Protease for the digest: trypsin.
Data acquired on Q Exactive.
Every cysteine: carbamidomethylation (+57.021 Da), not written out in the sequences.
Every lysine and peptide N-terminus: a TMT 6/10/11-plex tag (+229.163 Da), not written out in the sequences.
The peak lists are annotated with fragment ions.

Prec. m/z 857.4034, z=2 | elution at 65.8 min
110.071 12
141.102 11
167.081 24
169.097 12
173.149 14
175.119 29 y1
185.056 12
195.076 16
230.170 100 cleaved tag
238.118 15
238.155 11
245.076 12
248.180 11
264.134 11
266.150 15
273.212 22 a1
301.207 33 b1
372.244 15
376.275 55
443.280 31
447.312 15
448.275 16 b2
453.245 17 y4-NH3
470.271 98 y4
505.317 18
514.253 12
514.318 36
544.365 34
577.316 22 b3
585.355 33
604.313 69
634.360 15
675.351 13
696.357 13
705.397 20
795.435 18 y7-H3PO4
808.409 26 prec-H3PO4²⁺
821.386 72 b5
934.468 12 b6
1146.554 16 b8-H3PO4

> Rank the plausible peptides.
AFEEDIET(ph)PPTR [almost certain, 99%]

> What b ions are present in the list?
b1, b2, b3, b5 and b6.

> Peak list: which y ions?
y1 and y4.

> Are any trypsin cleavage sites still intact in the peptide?
Zero.